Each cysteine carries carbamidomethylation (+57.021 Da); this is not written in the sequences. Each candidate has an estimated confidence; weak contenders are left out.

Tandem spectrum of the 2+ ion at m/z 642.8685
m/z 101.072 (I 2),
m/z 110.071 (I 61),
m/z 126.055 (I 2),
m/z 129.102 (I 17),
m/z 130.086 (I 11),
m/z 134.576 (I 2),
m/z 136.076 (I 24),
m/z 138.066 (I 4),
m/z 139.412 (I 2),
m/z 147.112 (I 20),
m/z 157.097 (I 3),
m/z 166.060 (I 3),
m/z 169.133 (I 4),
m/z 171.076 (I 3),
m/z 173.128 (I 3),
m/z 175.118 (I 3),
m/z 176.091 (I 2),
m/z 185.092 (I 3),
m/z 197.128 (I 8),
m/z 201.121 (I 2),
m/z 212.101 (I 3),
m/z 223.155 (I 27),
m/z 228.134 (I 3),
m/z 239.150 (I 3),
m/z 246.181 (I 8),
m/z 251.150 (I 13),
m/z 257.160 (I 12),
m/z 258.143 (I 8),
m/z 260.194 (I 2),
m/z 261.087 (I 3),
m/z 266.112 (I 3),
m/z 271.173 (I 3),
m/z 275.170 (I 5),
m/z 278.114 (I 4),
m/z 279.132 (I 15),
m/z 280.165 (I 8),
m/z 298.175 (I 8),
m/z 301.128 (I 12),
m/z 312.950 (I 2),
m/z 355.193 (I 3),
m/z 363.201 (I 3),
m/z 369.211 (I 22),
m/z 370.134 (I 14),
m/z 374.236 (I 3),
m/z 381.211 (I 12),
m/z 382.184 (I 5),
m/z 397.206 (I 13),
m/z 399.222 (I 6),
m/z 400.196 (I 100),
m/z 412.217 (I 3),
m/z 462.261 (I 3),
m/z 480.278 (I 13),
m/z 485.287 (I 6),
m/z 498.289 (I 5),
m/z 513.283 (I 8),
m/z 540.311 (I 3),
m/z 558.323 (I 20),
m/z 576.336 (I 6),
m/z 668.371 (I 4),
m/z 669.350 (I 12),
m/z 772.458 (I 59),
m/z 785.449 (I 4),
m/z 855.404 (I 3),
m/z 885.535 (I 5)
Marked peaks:
| m/z | ion |
|---|---|
| 147.112 | y1 +K |
| 275.170 | y2 +Q |
| 374.236 | y3 +V |
| 576.336 | y5 +TT |
| 772.458 | y7 +PV |
| 885.535 | y8 +I |
| 400.196 | b3 +VYH |
| 513.283 | b4 +I |
| 129.102 | y1-18 |
| 130.086 | y1-17 |
| 257.160 | y2-18 |
| 258.143 | y2-17 |
| 558.323 | y5-18 |
| 382.184 | b3-18 |
| 485.287 | a4 |
| 169.133 | int PV-28 |
| 173.128 | int VT-28 |
| 197.128 | int PV |
| 201.121 | int VT |
| 223.155 | int HI-28 |
| 228.134 | int VQ |
| 251.150 | int HI |
| 280.165 | int PVT-18 |
| 298.175 | int PVT |
| 301.128 | int YH |
| 399.222 | int PVTT |
| 498.289 | int PVTTV |
| 101.072 | imm(Q) |
| 110.071 | imm(H) |
| 136.076 | imm(Y) |
Match: VYHIPVTTVQK 99%
PTMs: none | Chemical formula: C60H97N15O16 | Calculated mass: 1283.7238 Da | Matched intensity: 72% | Backbone bonds with an ion: 6 of 10 | Neutral mass: 1283.722 Da | Residues the ladder does not order: V1-H3, P5-V6

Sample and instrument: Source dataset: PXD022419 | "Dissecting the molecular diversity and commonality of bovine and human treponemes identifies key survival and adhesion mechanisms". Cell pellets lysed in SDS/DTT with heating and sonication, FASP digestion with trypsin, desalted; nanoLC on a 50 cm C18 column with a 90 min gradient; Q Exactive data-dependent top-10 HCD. Conditions of this sample: material: cell pellet. The digesting enzyme was trypsin. The experiment used Q Exactive as its mass spectrometer.